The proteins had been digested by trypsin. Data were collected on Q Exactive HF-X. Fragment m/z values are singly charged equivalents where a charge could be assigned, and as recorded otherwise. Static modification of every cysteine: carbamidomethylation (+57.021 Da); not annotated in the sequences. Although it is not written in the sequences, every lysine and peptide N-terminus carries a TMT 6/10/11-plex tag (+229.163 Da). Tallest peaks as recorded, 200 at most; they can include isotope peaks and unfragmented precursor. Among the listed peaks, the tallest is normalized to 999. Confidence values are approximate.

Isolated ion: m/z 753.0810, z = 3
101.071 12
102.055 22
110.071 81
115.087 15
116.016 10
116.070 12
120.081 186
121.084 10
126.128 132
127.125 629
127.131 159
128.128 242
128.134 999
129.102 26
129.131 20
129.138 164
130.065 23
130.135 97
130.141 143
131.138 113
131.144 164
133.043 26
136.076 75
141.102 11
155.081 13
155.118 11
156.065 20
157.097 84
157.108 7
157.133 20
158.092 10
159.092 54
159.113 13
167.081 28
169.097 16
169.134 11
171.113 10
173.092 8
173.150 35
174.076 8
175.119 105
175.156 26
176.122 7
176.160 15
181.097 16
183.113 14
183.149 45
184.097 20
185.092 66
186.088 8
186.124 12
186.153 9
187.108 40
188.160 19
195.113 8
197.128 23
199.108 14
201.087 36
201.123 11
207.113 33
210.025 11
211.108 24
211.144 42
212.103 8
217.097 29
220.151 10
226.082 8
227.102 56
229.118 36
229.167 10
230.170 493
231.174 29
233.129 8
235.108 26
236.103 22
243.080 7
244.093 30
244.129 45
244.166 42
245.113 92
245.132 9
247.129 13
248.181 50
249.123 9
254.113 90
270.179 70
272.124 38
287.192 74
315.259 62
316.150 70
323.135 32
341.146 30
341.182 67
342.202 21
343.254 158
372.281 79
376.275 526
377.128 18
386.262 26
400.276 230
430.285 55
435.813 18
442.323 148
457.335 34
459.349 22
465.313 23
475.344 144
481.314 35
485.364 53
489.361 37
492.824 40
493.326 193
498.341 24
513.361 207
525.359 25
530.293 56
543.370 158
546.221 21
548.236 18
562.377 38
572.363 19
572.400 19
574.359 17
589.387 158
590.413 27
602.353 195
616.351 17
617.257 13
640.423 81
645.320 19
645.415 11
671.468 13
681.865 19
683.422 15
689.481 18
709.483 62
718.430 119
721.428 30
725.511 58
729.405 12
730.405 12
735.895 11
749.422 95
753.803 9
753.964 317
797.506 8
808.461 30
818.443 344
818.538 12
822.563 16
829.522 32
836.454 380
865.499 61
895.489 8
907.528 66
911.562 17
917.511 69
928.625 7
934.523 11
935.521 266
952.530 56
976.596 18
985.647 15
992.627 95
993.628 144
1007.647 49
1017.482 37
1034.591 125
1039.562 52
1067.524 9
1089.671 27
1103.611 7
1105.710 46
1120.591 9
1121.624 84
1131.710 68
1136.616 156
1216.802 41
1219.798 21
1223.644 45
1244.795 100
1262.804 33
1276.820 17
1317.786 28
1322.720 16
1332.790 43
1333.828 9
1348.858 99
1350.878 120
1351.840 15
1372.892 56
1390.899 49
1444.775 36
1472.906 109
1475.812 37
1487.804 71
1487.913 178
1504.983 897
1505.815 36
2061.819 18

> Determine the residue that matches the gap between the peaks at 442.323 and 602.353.
The gap comes to 160.030. The residue that fits is cysteine (C) with carbamidomethylation, residue mass 160.031.

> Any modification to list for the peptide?
None.

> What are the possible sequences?
LVCFSVVSPSSFENVK, probability 99%

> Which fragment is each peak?
102.055 imm(E) | 120.081 imm(F) | 121.084 imm(F) isotope | 126.128 tag reporter | 127.125 tag reporter | 127.131 tag reporter | 128.128 tag reporter | 128.134 tag reporter | 129.131 tag reporter | 129.138 tag reporter | 130.135 tag reporter | 130.141 tag reporter | 131.138 tag reporter | 131.144 tag reporter | 133.043 imm(C(cam)) | 230.170 whole tag | 231.174 whole tag isotope | 254.113 int(SPS-H2O) | 272.124 int(SPS) | 315.259 a1 | 343.254 b1 | 376.275 y1 | 442.323 b2 | 457.335 y2-H2O | 475.344 y2 | 548.236 int(PSSFE) | 572.363 y3-NH3 | 574.359 a3 | 589.387 y3 | 602.353 b3 | 718.430 y4 | 721.428 a4 | 749.422 b4 | 808.461 a5 | 818.443 b5-H2O | 836.454 b5 | 865.499 y5 | 907.528 a6 | 917.511 b6-H2O | 934.523 y6-H2O | 935.521 b6 | 952.530 y6 | 1034.591 b7 | 1039.562 y7 | 1103.611 b8-H2O | 1121.624 b8 | 1136.616 y8 | 1223.644 y9 | 1322.720 y10

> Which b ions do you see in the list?
b1, b2, b3, b4, b5, b6, b7 and b8.

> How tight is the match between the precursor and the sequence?
Using the theoretical m/z of 753.0816, one obtains an error of -0.8 ppm.

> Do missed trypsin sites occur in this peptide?
Count: 0.